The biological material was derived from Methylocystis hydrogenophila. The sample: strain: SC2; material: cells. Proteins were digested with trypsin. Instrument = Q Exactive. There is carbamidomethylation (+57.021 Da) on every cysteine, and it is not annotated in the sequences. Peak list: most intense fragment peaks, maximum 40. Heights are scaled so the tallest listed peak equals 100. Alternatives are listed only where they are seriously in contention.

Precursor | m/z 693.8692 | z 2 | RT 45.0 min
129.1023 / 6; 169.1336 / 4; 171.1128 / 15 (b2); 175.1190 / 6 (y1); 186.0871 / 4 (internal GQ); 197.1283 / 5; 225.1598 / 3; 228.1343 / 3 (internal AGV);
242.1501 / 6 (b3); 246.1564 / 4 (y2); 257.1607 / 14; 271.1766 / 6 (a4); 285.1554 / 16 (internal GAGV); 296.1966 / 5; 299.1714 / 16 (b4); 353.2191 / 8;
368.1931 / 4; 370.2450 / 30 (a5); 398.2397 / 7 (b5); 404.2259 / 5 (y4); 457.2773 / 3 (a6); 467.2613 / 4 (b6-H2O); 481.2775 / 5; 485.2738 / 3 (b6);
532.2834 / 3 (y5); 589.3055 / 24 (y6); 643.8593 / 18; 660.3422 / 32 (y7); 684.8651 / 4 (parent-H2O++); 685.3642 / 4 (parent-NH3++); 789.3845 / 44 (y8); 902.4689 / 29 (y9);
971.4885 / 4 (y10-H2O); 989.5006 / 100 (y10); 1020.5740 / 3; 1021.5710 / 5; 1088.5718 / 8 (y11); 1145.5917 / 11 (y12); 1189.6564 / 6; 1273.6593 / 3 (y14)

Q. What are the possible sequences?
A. LGAGVSLEAGQSAAR - 99%

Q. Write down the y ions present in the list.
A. y1, y2, y4, y5, y6, y7, y8, y9, y10, y11, y12 and y14.

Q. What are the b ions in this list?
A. b2, b3, b4, b5 and b6.